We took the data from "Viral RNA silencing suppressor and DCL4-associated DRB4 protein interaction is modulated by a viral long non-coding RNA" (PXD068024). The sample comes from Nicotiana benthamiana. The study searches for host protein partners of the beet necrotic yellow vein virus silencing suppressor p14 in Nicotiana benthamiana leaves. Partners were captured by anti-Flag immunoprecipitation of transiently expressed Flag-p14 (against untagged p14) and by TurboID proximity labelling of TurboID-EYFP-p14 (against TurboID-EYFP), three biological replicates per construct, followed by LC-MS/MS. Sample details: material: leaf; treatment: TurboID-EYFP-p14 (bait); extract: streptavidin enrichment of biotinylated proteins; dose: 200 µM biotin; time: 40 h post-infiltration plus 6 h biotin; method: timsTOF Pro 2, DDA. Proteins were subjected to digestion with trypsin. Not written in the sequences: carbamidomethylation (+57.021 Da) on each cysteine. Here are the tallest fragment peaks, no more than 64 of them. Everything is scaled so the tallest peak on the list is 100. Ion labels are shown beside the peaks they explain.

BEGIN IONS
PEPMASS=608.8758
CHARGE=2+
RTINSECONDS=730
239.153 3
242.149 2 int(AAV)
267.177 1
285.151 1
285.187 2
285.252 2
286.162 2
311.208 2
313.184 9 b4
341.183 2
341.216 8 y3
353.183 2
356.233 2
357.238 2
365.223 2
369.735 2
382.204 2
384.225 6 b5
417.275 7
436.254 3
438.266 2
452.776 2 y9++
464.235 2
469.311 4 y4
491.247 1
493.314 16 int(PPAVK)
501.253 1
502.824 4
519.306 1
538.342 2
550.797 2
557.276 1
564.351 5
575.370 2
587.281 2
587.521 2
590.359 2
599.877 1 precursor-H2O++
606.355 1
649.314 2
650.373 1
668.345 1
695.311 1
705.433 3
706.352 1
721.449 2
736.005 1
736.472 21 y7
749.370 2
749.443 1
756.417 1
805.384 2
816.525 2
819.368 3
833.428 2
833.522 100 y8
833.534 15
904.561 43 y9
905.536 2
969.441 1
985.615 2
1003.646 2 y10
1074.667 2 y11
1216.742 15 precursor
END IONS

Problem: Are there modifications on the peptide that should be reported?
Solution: Modifications to report: none.

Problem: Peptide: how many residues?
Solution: It has 13 residues.

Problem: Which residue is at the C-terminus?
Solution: Lysine, written K.

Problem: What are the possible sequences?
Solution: AAAVAPPAVKPPK
Confidence in the match: 99%

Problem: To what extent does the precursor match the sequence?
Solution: Error +2.5 ppm vs. calculated m/z 608.8742.

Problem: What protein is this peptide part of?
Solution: 60S ribosomal protein L6-like isoform X1 (LOC104222608, A0A1U7WD54, Nicotiana sylvestris), residues 47 to 59; it is shared, with other genes numbering 1.

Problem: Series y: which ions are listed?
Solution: y3, y4, y7, y8, y9, y10 and y11.